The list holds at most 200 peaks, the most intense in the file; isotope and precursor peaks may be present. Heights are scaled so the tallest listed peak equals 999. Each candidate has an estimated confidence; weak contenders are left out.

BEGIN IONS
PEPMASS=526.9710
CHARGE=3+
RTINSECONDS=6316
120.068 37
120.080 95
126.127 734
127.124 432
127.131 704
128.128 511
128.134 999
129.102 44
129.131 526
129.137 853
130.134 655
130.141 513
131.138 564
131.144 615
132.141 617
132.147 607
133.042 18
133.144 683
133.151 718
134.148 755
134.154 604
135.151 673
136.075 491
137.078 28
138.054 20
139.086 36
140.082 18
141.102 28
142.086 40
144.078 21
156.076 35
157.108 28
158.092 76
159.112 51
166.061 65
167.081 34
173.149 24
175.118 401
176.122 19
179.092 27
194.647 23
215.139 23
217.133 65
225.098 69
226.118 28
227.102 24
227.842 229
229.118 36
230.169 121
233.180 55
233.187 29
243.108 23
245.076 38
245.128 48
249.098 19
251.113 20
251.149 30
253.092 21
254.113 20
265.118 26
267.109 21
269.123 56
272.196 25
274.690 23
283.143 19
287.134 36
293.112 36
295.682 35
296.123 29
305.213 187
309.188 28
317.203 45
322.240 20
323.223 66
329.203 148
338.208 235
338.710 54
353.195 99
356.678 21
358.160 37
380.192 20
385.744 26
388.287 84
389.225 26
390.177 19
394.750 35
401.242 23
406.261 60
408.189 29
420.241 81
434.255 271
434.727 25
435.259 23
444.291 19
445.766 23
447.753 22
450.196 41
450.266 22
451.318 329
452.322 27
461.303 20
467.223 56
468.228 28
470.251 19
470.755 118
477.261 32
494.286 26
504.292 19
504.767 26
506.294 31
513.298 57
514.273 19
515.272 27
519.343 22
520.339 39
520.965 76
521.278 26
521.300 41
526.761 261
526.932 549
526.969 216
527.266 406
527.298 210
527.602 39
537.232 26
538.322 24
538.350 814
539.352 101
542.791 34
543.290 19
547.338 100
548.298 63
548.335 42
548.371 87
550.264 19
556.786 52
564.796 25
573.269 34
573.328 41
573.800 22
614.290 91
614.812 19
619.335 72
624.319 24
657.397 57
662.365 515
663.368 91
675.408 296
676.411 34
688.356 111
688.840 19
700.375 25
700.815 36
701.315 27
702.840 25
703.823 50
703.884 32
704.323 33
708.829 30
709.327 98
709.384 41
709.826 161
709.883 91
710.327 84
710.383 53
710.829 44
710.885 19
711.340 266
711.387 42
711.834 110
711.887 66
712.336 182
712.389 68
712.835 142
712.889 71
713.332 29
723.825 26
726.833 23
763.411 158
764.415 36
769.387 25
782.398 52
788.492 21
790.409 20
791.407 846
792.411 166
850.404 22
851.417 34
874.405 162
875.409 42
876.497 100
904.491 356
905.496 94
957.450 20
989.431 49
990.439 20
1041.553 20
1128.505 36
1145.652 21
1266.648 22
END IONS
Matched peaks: 451.318 is y1 +K[+304.2071], 538.350 is y2 +S, 675.408 is y3 +H, 338.208 is y3++, 788.492 is y4 +I, 394.750 is y4++, 1145.652 is y7 +IDE, 573.328 is y7++, 434.255 is b1 +[+304.2071]-E, 547.338 is b2 +I, 662.365 is b3 +D, 791.407 is b4 +E, 904.491 is b5 +I, 1041.553 is b6 +H, 521.278 is b6++, 564.796 is b7++ +S, 520.339 is y2-H2O, 657.397 is y3-H2O, 329.203 is y3-H2O++, 385.744 is y4-H2O++, 450.266 is y5-H2O++, 406.261 is a1, 519.343 is a2, 763.411 is a4, 876.497 is a5, 520.965 is prec-H2O+++, 526.969 is prec+++, 225.098 is int HS, 229.118 is int ID, 245.076 is int DE, 251.149 is int IH, 358.160 is int IDE, 380.192 is int EIH, 467.223 is int EIHS, 305.213 is whole tag, 126.127 is tag reporter, 127.124 is tag reporter, 127.131 is tag reporter, 128.128 is tag reporter, 128.134 is tag reporter, 129.131 is tag reporter, 129.137 is tag reporter, 130.134 is tag reporter, 130.141 is tag reporter, 131.138 is tag reporter, 131.144 is tag reporter, 132.141 is tag reporter, 132.147 is tag reporter, 133.144 is tag reporter, 133.151 is tag reporter, 134.148 is tag reporter, 134.154 is tag reporter, 135.151 is tag reporter, 338.710 is y3++ M+1, 435.259 is b1 M+1, 452.322 is y1 M+1, 468.228 is int EIHS M+1, 521.300 is prec-H2O+++ M+1, 539.352 is y2 M+1, 663.368 is b3 M+1, 676.411 is y3 M+1, 764.415 is a4 M+1, 792.411 is b4 M+1, 905.496 is b5 M+1
Call: [+304.2071]-EIDEIHSK[+304.2071] [99%]
PTMs: a TMTpro tag on the N-terminus and a TMTpro tag on K8
Chemical formula: C57[13C]14H117N13[15N]4O22
Calculated mass: 1577.8910 Da
Bond coverage: 7 of 7
Observed mass: 1577.891 Da

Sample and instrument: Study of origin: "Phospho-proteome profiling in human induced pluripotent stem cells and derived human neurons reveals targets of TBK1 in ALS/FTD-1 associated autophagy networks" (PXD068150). Sample source (organism): Homo sapiens. Experimental condition: method: TMTpro 18-plex, Orbitrap HCD MS2. Proteolytic enzyme: trypsin. Fragmentation was carried out by HCD.